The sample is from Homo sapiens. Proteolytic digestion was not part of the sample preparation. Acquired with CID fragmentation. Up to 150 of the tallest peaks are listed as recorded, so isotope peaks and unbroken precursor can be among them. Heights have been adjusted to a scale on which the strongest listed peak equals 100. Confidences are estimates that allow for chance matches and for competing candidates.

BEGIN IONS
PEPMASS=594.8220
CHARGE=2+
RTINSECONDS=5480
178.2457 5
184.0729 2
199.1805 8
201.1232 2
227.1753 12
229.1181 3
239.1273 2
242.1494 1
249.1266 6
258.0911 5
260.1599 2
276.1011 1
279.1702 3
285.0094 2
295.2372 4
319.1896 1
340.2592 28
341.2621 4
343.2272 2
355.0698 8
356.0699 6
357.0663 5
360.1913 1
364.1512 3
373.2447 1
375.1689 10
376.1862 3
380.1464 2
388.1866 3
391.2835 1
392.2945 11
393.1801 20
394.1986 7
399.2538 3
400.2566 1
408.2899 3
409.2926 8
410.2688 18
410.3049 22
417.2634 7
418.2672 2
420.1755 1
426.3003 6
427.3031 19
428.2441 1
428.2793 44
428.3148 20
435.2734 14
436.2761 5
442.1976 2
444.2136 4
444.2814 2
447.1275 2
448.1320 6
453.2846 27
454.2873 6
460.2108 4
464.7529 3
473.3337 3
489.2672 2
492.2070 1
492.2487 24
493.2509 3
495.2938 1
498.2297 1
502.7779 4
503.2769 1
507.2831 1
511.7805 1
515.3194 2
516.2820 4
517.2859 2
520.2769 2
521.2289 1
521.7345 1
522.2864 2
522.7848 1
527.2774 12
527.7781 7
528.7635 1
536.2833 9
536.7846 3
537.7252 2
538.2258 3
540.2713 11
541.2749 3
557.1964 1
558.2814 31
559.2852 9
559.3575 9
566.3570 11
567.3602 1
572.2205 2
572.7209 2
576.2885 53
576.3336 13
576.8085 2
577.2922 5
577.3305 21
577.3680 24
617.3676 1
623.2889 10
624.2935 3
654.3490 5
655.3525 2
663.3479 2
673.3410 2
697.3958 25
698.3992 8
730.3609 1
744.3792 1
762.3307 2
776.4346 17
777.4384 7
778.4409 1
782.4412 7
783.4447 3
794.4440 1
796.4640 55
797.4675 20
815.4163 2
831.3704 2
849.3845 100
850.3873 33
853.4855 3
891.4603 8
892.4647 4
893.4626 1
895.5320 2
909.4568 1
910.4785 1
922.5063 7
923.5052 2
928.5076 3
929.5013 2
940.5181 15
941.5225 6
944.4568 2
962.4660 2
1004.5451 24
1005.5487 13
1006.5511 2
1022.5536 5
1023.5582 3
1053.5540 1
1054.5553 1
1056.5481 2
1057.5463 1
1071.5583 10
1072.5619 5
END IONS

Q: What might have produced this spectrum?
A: IILPEMVGSMV (99%)

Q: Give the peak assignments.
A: 199.18 a2, 227.18 b2, 249.13 y2, 258.09 internal GSM-H2O, 276.10 internal GSM, 340.26 b3, 341.26 b3 isotope, 375.17 y4-H2O, 393.18 y4, 492.25 y5, 493.25 y5 isotope, 566.36 b5, 567.36 b5 isotope, 623.29 y6, 624.29 y6 isotope, 697.40 b6, 698.40 b6 isotope, 796.46 b7, 797.47 b7 isotope, 831.37 y8-H2O, 849.38 y8, 850.39 y8 isotope, 853.49 b8, 922.51 b9-H2O, 923.51 b9-H2O isotope, 940.52 b9, 941.52 b9 isotope, 944.46 y9-H2O, 962.47 y9, 1053.55 b10-H2O, 1054.56 b10-H2O isotope, 1071.56 b10, 1072.56 b10 isotope

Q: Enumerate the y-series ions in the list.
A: y2, y4, y5, y6, y8 and y9.

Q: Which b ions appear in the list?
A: b2, b3, b5, b6, b7, b8, b9 and b10.

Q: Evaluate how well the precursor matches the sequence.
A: By calculation the m/z is 594.8220, which means an error of 0.0 ppm.